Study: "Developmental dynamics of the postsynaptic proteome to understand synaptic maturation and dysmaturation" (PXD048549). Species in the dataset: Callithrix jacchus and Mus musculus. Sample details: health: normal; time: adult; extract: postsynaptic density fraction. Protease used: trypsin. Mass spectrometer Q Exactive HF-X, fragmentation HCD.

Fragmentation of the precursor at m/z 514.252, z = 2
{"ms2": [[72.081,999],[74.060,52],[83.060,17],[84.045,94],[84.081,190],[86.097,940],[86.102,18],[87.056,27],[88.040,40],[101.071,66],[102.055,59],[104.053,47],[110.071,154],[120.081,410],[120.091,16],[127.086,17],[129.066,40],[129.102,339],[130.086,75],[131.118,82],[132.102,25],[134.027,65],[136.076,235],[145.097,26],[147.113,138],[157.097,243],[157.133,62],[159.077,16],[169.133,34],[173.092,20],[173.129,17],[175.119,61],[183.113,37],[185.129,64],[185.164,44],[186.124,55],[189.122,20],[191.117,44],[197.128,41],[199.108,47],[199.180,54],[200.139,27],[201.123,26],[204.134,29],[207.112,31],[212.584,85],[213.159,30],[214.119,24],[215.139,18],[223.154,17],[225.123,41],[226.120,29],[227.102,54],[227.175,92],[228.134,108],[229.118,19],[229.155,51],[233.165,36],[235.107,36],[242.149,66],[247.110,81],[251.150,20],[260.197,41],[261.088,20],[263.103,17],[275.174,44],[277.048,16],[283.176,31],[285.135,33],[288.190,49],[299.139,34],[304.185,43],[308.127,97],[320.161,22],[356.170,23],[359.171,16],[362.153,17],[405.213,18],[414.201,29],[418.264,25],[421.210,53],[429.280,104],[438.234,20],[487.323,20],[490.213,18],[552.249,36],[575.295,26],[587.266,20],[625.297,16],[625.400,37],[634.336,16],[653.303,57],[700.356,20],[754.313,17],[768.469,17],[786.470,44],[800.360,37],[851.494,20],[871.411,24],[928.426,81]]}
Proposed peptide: VGAFTMIC[Carboxymethyl]K
Probability correct: 99%
Not ruled out: -
Mods: carboxymethylation on C8 | Formula: C45H74N10O13S2 | Explained intensity: 57% | Bond coverage: 8 of 8 | Protein: Aspartate aminotransferase (GOT2, U3DL70) | Protein positions: 288-296 | Species: Callithrix jacchus | Neutral mass: 1026.489 Da
Marked peaks:
- Imm-V, 72.081
- Imm-L/I, 86.097
- Imm-F, 120.081
- a2, 129.102
- b2, 157.097
- Imm-K-NH3, 84.081
- y1, 147.113
- b3, 228.134
- y2, 308.127
- y8, 928.426
- y1-NH3, 130.086
- int(GA-CO), 101.071
- y5, 653.303
- y3, 421.210
- Imm-T, 74.060
- Imm-M, 104.053
- int(GA), 129.066
- y6, 800.360
- y4, 552.249
- a3, 200.139
- y7, 871.411
- int(AFT), 320.161